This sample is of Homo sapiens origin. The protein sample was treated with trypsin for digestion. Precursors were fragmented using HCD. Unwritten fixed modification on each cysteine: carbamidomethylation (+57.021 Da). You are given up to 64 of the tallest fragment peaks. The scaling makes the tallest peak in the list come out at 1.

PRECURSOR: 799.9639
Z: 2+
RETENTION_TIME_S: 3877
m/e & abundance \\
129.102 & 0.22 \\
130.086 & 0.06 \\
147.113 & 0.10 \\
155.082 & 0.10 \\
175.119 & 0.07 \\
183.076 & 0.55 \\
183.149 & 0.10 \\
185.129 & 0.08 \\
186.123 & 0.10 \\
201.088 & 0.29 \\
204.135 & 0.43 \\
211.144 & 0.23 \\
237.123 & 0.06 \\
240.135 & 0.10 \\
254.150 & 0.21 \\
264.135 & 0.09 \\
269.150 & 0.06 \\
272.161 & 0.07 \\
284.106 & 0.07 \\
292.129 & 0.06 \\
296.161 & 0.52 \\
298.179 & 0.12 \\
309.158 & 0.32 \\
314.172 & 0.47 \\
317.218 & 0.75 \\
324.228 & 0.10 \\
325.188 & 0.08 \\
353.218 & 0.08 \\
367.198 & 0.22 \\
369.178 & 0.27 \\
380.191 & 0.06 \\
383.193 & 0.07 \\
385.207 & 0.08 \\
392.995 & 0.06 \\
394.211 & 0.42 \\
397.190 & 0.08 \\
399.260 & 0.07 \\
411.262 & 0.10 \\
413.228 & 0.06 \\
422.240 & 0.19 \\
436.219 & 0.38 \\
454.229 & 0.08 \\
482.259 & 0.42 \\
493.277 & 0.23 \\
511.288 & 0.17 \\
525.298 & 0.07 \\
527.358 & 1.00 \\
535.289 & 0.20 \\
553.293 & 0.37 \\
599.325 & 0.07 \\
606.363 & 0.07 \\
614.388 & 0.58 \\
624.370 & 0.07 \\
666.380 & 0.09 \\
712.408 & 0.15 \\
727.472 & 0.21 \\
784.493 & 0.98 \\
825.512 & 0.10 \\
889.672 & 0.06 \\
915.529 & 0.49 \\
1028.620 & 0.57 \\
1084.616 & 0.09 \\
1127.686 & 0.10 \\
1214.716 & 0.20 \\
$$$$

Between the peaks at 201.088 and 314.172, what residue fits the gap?
The peaks are 113.084 apart, matching leucine or isoleucine (L/I) with residue mass 113.084.

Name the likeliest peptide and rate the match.
(ac)-SALASVIMGLSPILGK
Assignment confidence: 0.99

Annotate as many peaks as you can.
129.102 y1-H2O+, 130.086 y1-NH3+, 147.113 y1+, 183.076 b2-H2O+, 183.149 int PI-CO, 185.129 int AL, 186.123 y2-H2O+, 201.088 b2+, 204.135 y2+, 211.144 int PI, 254.150 int LAS-H2O, 272.161 int LAS, 296.161 b3-H2O+, 298.179 int LSP, 314.172 b3+, 317.218 y3+, 324.228 int PIL, 367.198 b4-H2O+, 385.207 b4+, 411.262 int LSPI, 454.229 b5-H2O+, 527.358 y5+, 553.293 b6-H2O+, 614.388 y6+, 666.380 b7-H2O+, 727.472 y7+, 784.493 y8+, 915.529 y9+, 1028.620 y10+, 1127.686 y11+, 1214.716 y12+

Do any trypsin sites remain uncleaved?
No.

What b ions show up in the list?
b2, b3 and b4.

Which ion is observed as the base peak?
You are looking at y5+ at m/z 527.358, which corresponds to the last 5 residues (PILGK), charge 1+.

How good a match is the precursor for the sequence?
+1.2 ppm, based on a calculated m/z of 799.9629.